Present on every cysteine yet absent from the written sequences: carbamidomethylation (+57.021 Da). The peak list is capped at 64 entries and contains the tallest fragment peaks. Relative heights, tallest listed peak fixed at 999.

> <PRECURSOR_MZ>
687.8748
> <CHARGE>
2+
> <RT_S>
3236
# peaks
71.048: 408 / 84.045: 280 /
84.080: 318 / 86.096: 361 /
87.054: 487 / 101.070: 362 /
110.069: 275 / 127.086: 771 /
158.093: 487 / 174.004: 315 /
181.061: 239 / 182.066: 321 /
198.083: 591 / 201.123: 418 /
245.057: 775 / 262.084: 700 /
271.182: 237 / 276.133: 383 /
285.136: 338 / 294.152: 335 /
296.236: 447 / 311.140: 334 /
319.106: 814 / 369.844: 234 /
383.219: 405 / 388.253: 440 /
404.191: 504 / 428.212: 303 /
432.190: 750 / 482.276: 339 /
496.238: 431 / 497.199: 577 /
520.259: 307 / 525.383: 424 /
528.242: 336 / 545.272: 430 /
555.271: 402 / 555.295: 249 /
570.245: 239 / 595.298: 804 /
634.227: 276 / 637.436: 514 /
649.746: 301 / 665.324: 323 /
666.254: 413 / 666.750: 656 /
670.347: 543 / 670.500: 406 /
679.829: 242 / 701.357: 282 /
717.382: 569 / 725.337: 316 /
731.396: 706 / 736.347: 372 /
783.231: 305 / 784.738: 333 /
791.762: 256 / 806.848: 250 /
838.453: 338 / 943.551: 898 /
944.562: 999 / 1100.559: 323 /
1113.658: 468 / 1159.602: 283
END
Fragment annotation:
388.25 y_3
717.38 y_6
943.55 y_8
1113.66 y_10
262.08 b_2
319.11 b_3
432.19 b_4
545.27 b_5
1100.56 b_10
245.06 b_2-17
528.24 b_5-17
87.05 a_1
404.19 a_4
84.05 imm(Q-17)
84.08 imm(K-17)
86.10 imm(L/I)
101.07 imm(Q)
944.56 y_8+i
Best match: NM[Oxidation]GLLLQSNLQK (confident)
Modifications: oxidation on M2
Elemental formula: C58H103N17O19S
Explained intensity: 36%

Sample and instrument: Material from Haloferax mediterranei ATCC 33500 was analysed. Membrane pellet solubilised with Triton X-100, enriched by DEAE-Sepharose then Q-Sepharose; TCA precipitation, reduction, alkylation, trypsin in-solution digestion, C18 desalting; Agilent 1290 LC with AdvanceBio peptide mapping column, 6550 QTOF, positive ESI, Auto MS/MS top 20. Sample conditions: strain: R-4 (ATCC 33500); material: membrane fraction (detergent micelles); genotype: wild type; treatment: anaerobic with 50 mM nitrate (denitrifying); time: 6 days anaerobic incubation; medium: 20% salt water with 0.5% yeast extract; extract: Triton X-100 solubilised membrane proteins; method: reversed-phase peptide LC, positive ESI QTOF, Auto MS/MS. The digest was prepared with trypsin. Method used for fragmentation: CID.